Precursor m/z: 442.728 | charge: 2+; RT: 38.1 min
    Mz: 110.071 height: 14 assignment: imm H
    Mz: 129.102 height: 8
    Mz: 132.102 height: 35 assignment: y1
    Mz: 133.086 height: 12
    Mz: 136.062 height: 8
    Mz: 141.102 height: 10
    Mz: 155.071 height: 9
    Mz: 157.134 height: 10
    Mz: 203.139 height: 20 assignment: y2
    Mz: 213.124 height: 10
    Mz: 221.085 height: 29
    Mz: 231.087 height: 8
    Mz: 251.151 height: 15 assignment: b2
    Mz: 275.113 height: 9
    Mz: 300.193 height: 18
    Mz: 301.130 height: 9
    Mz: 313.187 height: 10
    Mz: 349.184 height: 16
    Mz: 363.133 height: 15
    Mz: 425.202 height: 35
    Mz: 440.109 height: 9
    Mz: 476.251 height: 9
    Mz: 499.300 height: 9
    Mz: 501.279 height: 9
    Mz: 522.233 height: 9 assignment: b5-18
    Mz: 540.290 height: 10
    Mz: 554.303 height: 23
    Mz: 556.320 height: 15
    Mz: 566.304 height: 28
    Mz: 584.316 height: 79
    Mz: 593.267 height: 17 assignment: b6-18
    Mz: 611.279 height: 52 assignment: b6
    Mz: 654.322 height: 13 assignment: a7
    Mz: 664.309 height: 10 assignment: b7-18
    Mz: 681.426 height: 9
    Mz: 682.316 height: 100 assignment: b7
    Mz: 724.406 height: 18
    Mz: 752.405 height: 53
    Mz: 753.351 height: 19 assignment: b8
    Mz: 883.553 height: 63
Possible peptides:
- HLDSSAAAI [firm]
PTMs: none
Formula: C37H61N11O14
Calculated monoisotopic mass: 883.4399 Da
Explained intensity: 36%
Cleavages seen: 4 of 8
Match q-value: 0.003
Source protein: V-type proton ATPase subunit C 1 (ATP6V1C1, P21283)
Location: 341-349
Protein's organism: Homo sapiens
Order not fixed by the main ion series: H1-L2, D3-A6

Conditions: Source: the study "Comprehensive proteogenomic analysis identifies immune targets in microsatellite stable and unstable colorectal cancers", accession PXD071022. The sample material stems from Homo sapiens. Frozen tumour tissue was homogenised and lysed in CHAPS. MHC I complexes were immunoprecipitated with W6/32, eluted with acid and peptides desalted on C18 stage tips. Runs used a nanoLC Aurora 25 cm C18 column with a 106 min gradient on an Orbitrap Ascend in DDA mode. Conditions of this sample: material: primary tumor tissue (colon); clinical group: gastrointestinal stromal tumor; extract: HLA class I peptides (W6/32 immunoprecipitation). No protease digestion was performed before the peptides were measured. These spectra were measured on Orbitrap Ascend.